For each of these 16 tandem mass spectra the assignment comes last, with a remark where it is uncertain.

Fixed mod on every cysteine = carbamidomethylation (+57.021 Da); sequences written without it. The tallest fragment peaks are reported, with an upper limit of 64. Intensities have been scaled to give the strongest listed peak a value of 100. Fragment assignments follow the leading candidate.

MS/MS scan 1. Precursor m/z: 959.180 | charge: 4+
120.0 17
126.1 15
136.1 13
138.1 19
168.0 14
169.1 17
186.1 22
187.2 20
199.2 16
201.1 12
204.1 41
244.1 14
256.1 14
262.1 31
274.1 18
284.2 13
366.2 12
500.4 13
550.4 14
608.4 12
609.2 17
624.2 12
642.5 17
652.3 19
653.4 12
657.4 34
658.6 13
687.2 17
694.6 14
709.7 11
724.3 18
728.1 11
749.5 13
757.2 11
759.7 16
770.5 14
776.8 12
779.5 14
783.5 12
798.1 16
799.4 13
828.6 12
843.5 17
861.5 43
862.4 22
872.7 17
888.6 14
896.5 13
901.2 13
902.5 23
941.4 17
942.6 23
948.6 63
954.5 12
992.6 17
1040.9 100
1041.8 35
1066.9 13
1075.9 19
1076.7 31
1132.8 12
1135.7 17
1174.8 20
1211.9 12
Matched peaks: y2 +SR at 262.1, y6 at 724.3, y7 +H at 861.5, y8 +S at 948.6, y14++ at 798.1, y17++ +DSS at 942.6, y19++ +PV at 1040.9, y21++ +LA at 1132.8, y23++ +AS at 1211.9, b6 at 687.2, b12++ at 657.4, y2-H2O at 244.1, y7-H2O at 843.5, b2-H2O at 169.1, b3-H3PO4 at 256.1, b12-H3PO4++ at 608.4, F immonium at 120.0, Y immonium at 136.1, y7 M+1 at 862.4
Putative peptide: ADS[+79.9663]PHVSGS[+79.9663]EADVASLAPVDSSFSLLSVSHALYDSR [tentative, 50%]; alternatively ADS[+79.9663]PHVS[+79.9663]GSEADVASLAPVDSSFSLLSVSHALYDSR [doubtful, 25%]; alternatively ADS[+79.9663]PHVSGSEADVAS[+79.9663]LAPVDSSFSLLSVSHALYDSR [doubtful, 10%]; alternatively ADSPHVS[+79.9663]GS[+79.9663]EADVASLAPVDSSFSLLSVSHALYDSR [doubtful, 10%]
The site of the modification is ambiguous.
Measured neutral mass: 3832.691 Da

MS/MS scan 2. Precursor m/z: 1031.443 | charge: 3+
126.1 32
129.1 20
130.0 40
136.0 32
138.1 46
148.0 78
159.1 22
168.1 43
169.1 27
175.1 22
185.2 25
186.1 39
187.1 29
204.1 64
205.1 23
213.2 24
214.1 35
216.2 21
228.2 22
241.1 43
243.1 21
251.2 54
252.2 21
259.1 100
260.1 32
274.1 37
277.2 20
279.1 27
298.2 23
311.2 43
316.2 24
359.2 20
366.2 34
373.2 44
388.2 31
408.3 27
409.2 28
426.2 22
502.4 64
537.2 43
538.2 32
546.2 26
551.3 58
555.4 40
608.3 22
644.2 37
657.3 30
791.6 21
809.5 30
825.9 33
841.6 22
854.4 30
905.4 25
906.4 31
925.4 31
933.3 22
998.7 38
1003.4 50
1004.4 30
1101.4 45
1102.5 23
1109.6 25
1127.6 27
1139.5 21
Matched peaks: no assignments
Putative peptide: none found
Measured neutral mass: 3091.307 Da

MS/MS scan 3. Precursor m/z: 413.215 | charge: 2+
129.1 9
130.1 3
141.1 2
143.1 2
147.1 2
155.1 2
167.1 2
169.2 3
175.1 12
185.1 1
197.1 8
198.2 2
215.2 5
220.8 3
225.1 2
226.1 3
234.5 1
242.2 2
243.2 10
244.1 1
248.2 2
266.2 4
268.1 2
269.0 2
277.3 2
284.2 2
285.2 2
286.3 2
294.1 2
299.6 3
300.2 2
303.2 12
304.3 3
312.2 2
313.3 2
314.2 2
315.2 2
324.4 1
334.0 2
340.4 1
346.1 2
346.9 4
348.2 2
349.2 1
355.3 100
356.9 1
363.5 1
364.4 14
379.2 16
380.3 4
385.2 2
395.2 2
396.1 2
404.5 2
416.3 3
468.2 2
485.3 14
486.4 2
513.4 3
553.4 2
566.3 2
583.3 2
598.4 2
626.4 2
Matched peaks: no assignments
Putative peptide: none found
Measured neutral mass: 824.415 Da

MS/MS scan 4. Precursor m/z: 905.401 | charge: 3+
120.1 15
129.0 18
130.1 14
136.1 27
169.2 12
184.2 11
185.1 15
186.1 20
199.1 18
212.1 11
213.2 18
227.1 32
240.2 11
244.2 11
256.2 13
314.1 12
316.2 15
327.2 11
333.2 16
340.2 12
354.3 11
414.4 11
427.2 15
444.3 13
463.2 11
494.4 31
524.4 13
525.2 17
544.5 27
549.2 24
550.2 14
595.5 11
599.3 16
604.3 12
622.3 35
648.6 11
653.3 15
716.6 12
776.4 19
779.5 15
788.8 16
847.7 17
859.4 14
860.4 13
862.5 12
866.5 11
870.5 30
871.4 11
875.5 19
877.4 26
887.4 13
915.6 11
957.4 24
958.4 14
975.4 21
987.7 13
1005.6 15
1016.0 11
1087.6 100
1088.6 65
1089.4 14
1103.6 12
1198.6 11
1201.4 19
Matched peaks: y2 +WK at 333.2, y4 +SE at 549.2, y6 +NI at 776.4, y7 +V at 875.5, y9 +PD at 1087.6, y9++ at 544.5, y15++ at 870.5, b3++ +RQS[+79.9663] at 227.1, b8 at 975.4, b10 +PE at 1201.4, y2-NH3 at 316.2, y3-H2O at 444.3, y10-NH3 at 1198.6, b3-H3PO4 at 354.3, b5-H3PO4 at 622.3, b8-H3PO4 at 877.4, a1 or y1-H2O at 129.0
Putative peptide: RQS[+79.9663]ST[+79.9663]PSAPELGQQPDVNISEWK [tentative, 45%]; alternatively RQSS[+79.9663]T[+79.9663]PSAPELGQQPDVNISEWK [doubtful, 30%]; alternatively RQS[+79.9663]S[+79.9663]TPSAPELGQQPDVNISEWK [doubtful, 20%]
The site of the modification is ambiguous.
Measured neutral mass: 2713.181 Da

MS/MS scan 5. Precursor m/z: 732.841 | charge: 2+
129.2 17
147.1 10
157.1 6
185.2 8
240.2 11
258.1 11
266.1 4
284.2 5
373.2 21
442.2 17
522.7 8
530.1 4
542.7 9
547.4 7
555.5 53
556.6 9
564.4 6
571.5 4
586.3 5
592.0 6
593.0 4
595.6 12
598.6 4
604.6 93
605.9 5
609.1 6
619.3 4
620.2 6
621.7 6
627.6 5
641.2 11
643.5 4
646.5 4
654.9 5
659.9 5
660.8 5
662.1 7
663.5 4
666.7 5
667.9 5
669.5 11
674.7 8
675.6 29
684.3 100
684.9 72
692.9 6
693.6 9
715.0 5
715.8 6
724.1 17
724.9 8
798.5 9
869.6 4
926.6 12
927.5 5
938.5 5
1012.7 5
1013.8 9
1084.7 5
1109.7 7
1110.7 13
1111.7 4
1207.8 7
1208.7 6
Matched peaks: y1 +K at 147.1, y9 at 1013.8, y10 +P at 1110.7, y11 +P at 1207.8, y11++ at 604.6, b2 +EQ at 258.1, y1-H2O at 129.2, y11-H3PO4++ at 555.5, y11-H2O++ at 595.6, b2-H2O at 240.2, p-H3PO4++ at 684.3, p-H2O++ at 724.1, y10 M+1 at 1111.7, y11 M+1 at 1208.7
Putative peptide: EQPPTSGKQSPT[+79.9663]K [doubtful, 20%]; alternatively EQPPTSGKQS[+79.9663]PTK [doubtful, 15%]; alternatively EQPPTS[+79.9663]GKQSPTK [doubtful, 10%]; alternatively EQPPT[+79.9663]SGKQSPTK [doubtful, 5%]
The site of the modification is ambiguous.
Measured neutral mass: 1463.667 Da

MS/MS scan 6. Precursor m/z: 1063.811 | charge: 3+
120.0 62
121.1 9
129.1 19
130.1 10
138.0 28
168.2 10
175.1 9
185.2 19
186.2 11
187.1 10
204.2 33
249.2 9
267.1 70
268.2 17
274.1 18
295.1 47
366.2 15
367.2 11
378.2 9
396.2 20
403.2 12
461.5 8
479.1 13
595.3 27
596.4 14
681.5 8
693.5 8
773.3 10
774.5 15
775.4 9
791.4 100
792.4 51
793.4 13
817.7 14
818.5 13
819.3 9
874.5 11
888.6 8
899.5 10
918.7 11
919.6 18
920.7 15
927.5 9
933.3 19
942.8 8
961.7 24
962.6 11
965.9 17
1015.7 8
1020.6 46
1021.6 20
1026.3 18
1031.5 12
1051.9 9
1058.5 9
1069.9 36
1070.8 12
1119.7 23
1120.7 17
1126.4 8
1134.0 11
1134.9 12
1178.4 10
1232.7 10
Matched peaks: y2 +GK at 204.2, y3 +Y at 367.2, y6 +GGN at 595.3, y8 +PV at 791.4, y9 +K at 919.6, y10 +T at 1020.6, y11 +V at 1119.7, y12 +L at 1232.7, y13++ +E at 681.5, y15++ +GE at 774.5, y17++ +LS at 874.5, y19++ +SS at 961.7, y20++ +E at 1026.3, y21++ +S at 1069.9, y22++ +E at 1134.0, b2 +FF at 295.1, b3 +T at 396.2, y1-H2O at 129.1, b3-H2O at 378.2, a2 at 267.1, p-H3PO4+++ at 1031.5, F immonium at 120.0, y8 M+1 at 792.4, y10 M+1 at 1021.6, y11 M+1 at 1120.7
Putative peptide: FFTTGS[+79.9663]DSESESSLSGEELVTKPVGGNYGK [leaning, 65%]; alternatively FFTT[+79.9663]GSDSESESSLSGEELVTKPVGGNYGK [doubtful, 15%]; alternatively FFT[+79.9663]TGSDSESESSLSGEELVTKPVGGNYGK [doubtful, 10%]; alternatively FFTTGSDS[+79.9663]ESESSLSGEELVTKPVGGNYGK [doubtful, 5%]
The site of the modification is ambiguous.
Measured neutral mass: 3188.411 Da

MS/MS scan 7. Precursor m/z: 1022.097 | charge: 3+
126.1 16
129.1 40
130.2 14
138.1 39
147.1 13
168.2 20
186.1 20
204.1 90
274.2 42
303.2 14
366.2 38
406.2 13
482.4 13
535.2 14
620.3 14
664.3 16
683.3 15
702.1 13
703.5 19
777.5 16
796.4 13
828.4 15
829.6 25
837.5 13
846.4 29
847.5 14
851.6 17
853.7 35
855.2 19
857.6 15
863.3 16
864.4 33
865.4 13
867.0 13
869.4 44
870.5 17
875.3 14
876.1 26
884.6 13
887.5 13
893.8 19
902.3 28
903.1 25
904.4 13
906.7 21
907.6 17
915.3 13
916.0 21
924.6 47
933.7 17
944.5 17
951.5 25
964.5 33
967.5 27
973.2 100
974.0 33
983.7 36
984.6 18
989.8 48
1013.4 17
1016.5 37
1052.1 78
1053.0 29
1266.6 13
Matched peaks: no assignments
Putative peptide: no confident match
Measured neutral mass: 3063.269 Da

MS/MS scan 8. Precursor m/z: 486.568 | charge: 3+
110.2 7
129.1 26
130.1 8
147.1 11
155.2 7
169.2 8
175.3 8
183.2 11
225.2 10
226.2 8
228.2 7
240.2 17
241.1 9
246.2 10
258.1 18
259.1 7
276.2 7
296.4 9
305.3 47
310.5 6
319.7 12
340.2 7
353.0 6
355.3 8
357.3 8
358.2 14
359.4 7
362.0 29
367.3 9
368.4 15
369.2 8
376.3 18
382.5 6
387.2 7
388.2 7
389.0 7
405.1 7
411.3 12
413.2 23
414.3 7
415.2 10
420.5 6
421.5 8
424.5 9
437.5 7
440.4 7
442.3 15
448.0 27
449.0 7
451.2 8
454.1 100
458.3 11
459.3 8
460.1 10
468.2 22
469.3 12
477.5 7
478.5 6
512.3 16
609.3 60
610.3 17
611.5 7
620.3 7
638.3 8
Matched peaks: y2 +TR at 276.2, y3 +H at 413.2, y4 +V at 512.3, y5 +P at 609.3, y5++ at 305.3, y6++ +L at 362.0, b2 +HS at 225.2, b6-H3PO4 at 638.3, b6-H3PO4++ at 319.7, b7-H3PO4++ at 376.3, p-H3PO4+++ at 454.1, y3 M+1 at 414.3, y5 M+1 at 610.3
Putative peptide: HSTKS[+79.9663]DLPVHTR [tentative, 55%]; alternatively HST[+79.9663]KSDLPVHTR [tentative, 45%]
The site of the modification is ambiguous.
Measured neutral mass: 1456.682 Da

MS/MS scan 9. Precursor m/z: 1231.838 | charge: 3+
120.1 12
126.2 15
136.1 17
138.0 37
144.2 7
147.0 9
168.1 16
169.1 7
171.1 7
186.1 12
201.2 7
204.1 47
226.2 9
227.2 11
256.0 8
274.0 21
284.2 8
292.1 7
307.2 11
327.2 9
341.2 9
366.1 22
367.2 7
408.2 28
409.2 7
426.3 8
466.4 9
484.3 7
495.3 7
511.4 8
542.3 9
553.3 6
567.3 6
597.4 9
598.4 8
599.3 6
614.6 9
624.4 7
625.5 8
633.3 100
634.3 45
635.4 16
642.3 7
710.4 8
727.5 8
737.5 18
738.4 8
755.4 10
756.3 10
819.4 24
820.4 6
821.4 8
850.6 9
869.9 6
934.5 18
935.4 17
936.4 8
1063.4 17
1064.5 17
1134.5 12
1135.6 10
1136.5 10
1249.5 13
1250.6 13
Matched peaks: y1 +K at 147.0, y2 +C at 307.2, y3 +T at 408.2, y5 +PQ at 633.3, y7 +GE at 819.4, y8 +D at 934.5, y9 +E at 1063.4, y10 +A at 1134.5, y11 +D at 1249.5, b2 +GL at 171.1, b3 +L at 284.2, b4 +G at 341.2, b7 +TSL at 642.3, b8 +L at 755.4, b6-H2O at 511.4, b7-H2O at 624.4, b8-H2O at 737.5, b9-H2O at 850.6, a8 at 727.5, F immonium at 120.1, Y immonium at 136.1, y3 M+1 at 409.2, y5 M+1 at 634.3, b8-H2O M+1 at 738.4, y7 M+1 at 820.4, y10 M+1 at 1135.6, y11 M+1 at 1250.6
Putative peptide: GLLGTSLLLDTVES[+79.9663]ES[+79.9663]DDEYFDAEDGEPQTCK [doubtful, 25%]; alternatively GLLGTSLLLDT[+79.9663]VES[+79.9663]ESDDEYFDAEDGEPQTCK [doubtful, 25%]; alternatively GLLGTSLLLDT[+79.9663]VESES[+79.9663]DDEYFDAEDGEPQTCK [doubtful, 20%]
The site of the modification is ambiguous.
Measured neutral mass: 3692.492 Da

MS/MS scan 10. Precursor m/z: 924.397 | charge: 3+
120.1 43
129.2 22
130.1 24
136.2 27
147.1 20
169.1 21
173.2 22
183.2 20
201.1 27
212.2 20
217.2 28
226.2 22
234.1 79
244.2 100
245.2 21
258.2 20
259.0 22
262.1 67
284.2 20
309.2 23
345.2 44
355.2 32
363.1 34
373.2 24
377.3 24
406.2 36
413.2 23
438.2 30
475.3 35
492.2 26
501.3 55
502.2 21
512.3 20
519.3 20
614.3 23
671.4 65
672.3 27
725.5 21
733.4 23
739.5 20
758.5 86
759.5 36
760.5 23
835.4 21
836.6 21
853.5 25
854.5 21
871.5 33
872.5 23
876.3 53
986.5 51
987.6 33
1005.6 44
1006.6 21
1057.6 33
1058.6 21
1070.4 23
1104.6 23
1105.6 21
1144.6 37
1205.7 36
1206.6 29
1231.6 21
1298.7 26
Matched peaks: y1 +K at 147.1, y2 +P at 244.2, y3 +E at 373.2, y5 +GA at 501.3, y6 +L at 614.3, y7 +G at 671.4, y8 +S at 758.5, y9 +L at 871.5, y10 +D at 986.5, y11 +A at 1057.6, y12 +S at 1144.6, y13 +S at 1231.6, b2 +NF at 262.1, b3 +T at 363.1, y1-H2O at 129.2, y1-NH3 at 130.1, y2-H2O at 226.2, y3-H2O at 355.2, y9-H2O at 853.5, a2 at 234.1, b9-H3PO4 or b20-H2O++ at 1070.4, F immonium at 120.1, y5 M+1 at 502.2, y7 M+1 at 672.3, y8 M+1 at 759.5, y9 M+1 at 872.5, y10 M+1 at 987.6, y11 M+1 at 1058.6
Putative peptide: NFTFNDDFS[+79.9663]PSSTSSADLSGLGAEPK [tentative, 60%]; alternatively NFTFNDDFSPS[+79.9663]STSSADLSGLGAEPK [doubtful, 15%]; alternatively NFTFNDDFSPSS[+79.9663]TSSADLSGLGAEPK [doubtful, 10%]
The site of the modification is ambiguous.
Measured neutral mass: 2770.169 Da

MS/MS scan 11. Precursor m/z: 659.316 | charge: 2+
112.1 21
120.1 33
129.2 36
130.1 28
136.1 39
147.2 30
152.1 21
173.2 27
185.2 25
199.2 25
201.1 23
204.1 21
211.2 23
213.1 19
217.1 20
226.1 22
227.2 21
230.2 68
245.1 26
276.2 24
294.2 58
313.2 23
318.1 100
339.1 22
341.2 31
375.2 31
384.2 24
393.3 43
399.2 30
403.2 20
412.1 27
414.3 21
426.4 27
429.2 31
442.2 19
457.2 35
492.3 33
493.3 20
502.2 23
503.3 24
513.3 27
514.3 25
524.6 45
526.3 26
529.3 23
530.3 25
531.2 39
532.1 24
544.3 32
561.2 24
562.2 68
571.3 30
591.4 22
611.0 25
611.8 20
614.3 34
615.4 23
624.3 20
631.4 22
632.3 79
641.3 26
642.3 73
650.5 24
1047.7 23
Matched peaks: y1 +K at 147.2, y2 +F at 294.2, y3 +V at 393.3, y4 +V at 492.3, y5 +V at 591.4, b2 +AT at 173.2, y1-H2O at 129.2, y2-H2O at 276.2, y3-H2O at 375.2, y9-H3PO4 at 1047.7, y9-H3PO4++ at 524.6, p-H2O++ at 650.5, F immonium at 120.1
Putative peptide: ATNS[+79.9663]SWVVVFK [leaning, 70%]; alternatively ATNSS[+79.9663]WVVVFK [doubtful, 30%]
The site of the modification is ambiguous.
Measured neutral mass: 1316.617 Da

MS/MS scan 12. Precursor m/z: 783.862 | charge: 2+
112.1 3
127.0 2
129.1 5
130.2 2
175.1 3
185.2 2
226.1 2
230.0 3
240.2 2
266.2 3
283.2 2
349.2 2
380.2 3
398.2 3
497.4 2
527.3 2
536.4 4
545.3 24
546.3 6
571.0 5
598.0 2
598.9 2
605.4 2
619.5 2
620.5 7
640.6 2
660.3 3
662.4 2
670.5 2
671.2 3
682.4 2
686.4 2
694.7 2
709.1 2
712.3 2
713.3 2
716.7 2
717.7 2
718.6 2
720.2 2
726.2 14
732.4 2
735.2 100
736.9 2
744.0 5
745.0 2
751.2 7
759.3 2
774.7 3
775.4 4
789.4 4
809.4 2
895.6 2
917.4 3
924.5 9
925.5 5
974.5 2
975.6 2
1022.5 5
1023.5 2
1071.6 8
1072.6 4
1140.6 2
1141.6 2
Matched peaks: y1 +R at 175.1, y3 +SS at 349.2, y5 +PV at 545.3, y7 +ED at 789.4, y8 +K at 917.4, y9 +G at 974.5, y10 +P at 1071.6, y10++ at 536.4, b2 +AG at 129.1, b3 +T at 230.0, b10 at 1022.5, y11-H3PO4 at 1140.6, y11-H3PO4++ at 571.0, b5-H3PO4 at 398.2, b9-H3PO4 at 809.4, b10-H3PO4 at 924.5, p-H3PO4++ at 735.2, y5 M+1 at 546.3, b10-H3PO4 M+1 at 925.5, y9 M+1 at 975.6, b10 M+1 at 1023.5, y10 M+1 at 1072.6
Putative peptide: AGTVS[+79.9663]PGKEDPVSSR [confident, 99%]
Calculated mass: 1565.7087 Da | Measured neutral mass: 1565.709 Da

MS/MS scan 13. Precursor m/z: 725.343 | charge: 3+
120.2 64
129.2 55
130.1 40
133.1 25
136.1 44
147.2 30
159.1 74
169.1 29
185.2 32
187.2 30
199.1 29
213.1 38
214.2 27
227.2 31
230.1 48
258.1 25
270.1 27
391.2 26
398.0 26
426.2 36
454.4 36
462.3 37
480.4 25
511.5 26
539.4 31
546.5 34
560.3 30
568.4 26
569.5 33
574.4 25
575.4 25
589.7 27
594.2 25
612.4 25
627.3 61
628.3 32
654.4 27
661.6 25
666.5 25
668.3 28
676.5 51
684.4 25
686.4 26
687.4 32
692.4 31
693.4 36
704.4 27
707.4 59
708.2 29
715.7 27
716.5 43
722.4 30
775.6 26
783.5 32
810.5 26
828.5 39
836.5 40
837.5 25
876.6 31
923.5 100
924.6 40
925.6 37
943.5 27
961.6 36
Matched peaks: y1 +K at 147.2, y4 +ESV at 462.3, y5 +I at 575.4, y6 +F at 722.4, y7 +N at 836.5, y8 +S at 923.5, y1-H2O at 129.2, y6-H2O at 704.4, b6-H2O at 574.4, F immonium at 120.2, y8 M+1 at 924.6
Putative peptide: GRPGS[+79.9663]GTSGVDSLSNFIESVK [tentative, 55%]; alternatively GRPGSGT[+79.9663]SGVDSLSNFIESVK [doubtful, 25%]; alternatively GRPGSGTS[+79.9663]GVDSLSNFIESVK [doubtful, 15%]
The site of the modification is ambiguous.
Measured neutral mass: 2173.007 Da

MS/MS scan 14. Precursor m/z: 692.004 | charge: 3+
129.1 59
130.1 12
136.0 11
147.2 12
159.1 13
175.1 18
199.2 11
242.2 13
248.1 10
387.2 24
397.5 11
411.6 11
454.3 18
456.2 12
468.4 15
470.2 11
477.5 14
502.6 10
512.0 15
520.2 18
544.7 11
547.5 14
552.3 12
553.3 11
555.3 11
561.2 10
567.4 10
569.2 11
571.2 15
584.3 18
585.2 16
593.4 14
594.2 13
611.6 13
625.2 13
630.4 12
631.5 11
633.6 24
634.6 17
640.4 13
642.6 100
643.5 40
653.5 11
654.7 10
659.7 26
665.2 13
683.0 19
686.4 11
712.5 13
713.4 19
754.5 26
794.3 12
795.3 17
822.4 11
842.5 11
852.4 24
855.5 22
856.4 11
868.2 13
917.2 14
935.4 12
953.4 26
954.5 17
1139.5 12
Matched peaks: y1 +R at 175.1, y3 +PD at 387.2, y6 +LQS[+79.9663] at 795.3, y7 +G at 852.4, y8 +T at 953.4, y10 +SV at 1139.5, y16++ at 917.2, b2 +LK at 242.2, b7 at 822.4, b8++ +I at 468.4, b9++ +S at 512.0, b12++ +VTG at 640.4, y4-H3PO4 at 456.2, y5-H3PO4 at 584.3, y5-NH3 at 665.2, y7-H3PO4 at 754.5, y8-H3PO4 at 855.5, b10-H2O++ at 552.3, b8 or y8-H2O at 935.4, p-H3PO4+++ at 659.7, y8-H3PO4 M+1 at 856.4
Putative peptide: LKEEQHGISVTGLQS[+79.9663]PDR [confident, 99%]
Calculated mass: 2072.9892 Da | Measured neutral mass: 2072.990 Da

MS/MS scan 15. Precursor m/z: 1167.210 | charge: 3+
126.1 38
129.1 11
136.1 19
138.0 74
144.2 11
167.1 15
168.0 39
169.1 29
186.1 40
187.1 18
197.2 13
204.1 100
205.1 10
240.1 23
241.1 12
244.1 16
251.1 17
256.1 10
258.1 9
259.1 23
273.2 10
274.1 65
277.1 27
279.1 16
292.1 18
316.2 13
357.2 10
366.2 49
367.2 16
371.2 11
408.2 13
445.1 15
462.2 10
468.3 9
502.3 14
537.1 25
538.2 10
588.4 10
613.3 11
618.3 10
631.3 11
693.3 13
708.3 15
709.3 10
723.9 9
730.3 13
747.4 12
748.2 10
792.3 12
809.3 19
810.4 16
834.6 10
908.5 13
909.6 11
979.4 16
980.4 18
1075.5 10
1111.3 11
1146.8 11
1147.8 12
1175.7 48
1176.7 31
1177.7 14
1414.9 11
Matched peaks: no assignments
Putative peptide: not identified
Measured neutral mass: 3498.608 Da

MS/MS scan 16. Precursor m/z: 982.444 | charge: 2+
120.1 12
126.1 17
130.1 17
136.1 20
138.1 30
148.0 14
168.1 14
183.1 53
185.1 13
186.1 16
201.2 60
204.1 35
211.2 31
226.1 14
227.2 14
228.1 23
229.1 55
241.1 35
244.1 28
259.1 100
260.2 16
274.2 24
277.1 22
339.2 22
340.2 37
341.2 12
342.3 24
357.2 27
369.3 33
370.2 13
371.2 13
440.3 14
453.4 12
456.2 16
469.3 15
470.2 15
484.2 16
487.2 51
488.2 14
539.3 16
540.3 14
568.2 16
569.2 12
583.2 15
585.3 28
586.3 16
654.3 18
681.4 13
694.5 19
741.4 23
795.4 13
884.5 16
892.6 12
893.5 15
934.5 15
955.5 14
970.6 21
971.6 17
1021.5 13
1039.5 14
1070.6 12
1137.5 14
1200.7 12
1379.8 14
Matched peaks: y1 +E at 148.0, y2 +E at 277.1, y4 +PI at 487.2, y8 at 970.6, y9 +S[+79.9663] at 1137.5, b2 +DL at 229.1, b3 +L at 342.3, b4 +N at 456.2, b5 +E at 585.3, y2-H2O at 259.1, y4-H2O at 469.3, y9-H3PO4 at 1039.5, b2-H2O at 211.2, b5-NH3 at 568.2, b14-H3PO4++ at 795.4, a2 at 201.2, b6-NH3 or y11-H2O++ at 681.4, y4 M+1 at 488.2
Putative peptide: DLLNELES[+79.9663]PKEEPIEE [confident, 99%]
Calculated mass: 1962.8711 Da | Measured neutral mass: 1962.873 Da

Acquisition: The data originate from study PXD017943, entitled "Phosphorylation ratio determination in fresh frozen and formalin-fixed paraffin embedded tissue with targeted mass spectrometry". The sample is from Homo sapiens. Measurements were performed with Orbitrap Fusion Lumos as the instrument. Fragment tolerance: 0.5 m/z.